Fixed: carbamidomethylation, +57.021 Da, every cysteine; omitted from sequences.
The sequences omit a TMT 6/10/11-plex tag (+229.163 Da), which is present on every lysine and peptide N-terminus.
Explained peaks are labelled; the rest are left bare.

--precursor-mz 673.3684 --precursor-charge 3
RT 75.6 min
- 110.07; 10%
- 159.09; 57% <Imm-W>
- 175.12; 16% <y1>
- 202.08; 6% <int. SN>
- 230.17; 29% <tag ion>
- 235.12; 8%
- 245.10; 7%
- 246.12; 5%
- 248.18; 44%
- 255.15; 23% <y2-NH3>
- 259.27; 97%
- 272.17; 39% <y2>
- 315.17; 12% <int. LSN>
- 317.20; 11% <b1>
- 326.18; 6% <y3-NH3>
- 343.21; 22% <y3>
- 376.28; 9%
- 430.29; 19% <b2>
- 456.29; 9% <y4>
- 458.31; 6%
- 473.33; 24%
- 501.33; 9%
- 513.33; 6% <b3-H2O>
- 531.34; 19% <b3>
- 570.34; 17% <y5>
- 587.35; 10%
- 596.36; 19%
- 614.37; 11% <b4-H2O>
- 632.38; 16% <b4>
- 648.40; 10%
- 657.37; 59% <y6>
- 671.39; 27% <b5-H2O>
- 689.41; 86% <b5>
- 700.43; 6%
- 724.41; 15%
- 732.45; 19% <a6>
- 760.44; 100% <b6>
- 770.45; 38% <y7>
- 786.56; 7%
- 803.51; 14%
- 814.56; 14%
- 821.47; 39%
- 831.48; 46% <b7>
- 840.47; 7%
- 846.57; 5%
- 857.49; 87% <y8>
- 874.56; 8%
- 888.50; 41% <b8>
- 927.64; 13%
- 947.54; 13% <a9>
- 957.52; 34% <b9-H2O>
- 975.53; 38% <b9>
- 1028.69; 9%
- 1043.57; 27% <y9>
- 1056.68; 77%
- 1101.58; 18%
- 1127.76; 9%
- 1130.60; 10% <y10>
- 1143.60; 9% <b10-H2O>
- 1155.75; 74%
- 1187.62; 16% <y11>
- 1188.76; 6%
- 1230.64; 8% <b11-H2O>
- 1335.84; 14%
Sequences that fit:
1) SITTGAAGSWSLSNLAPR | 99%
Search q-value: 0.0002 | Organism: Bacillus subtilis | Observed mass: 2017.083 Da | Order not fixed by the main ion series: none
Probably mixed in: TAVFLLPK/2 at m/z 673.94, with 376.28 = y1 | 473.33 = y2 | 501.33 = b3 | 648.40 = b4 | 846.57 = y5 | 874.56 = b6

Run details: Sample origin: Bacillus subtilis PY79. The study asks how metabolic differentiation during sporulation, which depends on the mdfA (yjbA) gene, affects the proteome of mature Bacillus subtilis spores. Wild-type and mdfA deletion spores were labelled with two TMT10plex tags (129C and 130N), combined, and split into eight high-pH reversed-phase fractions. Experimental condition: strain: PY79; material: mature spores; extract: high pH reversed-phase peptide fraction; fraction: 8. Enzyme: trypsin. The mass spectrometer used for acquisition was Orbitrap Fusion.